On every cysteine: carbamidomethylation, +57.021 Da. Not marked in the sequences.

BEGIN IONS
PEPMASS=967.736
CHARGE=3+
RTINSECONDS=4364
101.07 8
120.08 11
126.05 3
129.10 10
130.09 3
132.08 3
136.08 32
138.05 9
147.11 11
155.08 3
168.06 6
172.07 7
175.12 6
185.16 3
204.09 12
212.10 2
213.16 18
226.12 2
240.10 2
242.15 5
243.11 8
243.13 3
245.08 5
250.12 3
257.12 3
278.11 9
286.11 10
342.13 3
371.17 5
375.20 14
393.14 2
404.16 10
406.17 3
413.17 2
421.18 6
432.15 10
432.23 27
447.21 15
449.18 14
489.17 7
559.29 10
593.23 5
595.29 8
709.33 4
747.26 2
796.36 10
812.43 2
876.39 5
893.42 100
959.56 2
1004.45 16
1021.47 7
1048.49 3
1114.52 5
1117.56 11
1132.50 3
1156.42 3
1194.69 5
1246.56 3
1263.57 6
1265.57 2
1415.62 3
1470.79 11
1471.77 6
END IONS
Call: GGGNYGSGNYNDFGNYNQQPSNYGPMK as its M+1 isotope, probability 90%
Molecular formula: C124H170N36O44S | Calculated mass: 2899.1892 Da | Share of listed intensity explained: 72% | Cleavages seen: 14 of 26 | Source protein: Heterogeneous nuclear ribonucleoproteins A2/B1 (HNRNPA2B1, P22626) | Species: Homo sapiens | Observed mass: 2900.186 Da (M+1 peak)
Ions assigned:
| m/z | ion |
|---|---|
| 147.11 | y1 |
| 375.20 | y3 |
| 432.23 | y4 |
| 595.29 | y5 |
| 709.33 | y6 |
| 796.36 | y7 |
| 893.42 | y8 |
| 447.21 | y8++ |
| 1021.47 | y9 |
| 1263.57 | y11 |
| 172.07 | b3 |
| 286.11 | b4 |
| 449.18 | b5 |
| 593.23 | b7 |
| 1156.42 | b12 |
| 129.10 | y1-H2O |
| 130.09 | y1-NH3 |
| 876.39 | y8-NH3 |
| 1004.45 | y9-NH3 |
| 1132.50 | y10-NH3 |
| 432.15 | b5-NH3 |
| 489.17 | b6-NH3 |
| 747.26 | b9-NH3 |
| 421.18 | a5 |
| 155.08 | int. GP |
| 226.12 | int. QP |
| 243.11 | int. NQ |
| 250.12 | int. NY-CO |
| 257.12 | int. QQ |
| 278.11 | int. NY |
| 371.17 | int. NQQ |
| 393.14 | int. YND |
| 406.17 | int. YNQ |
| 101.07 | immonium Q |
| 120.08 | immonium F |
| 136.08 | immonium Y |

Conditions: The analysed material came from Homo sapiens. Sample conditions: method: strong cation exchange fractionation; extract: strong cation exchange peptide fraction; fraction: SCX fraction 3. Fragmentation = HCD.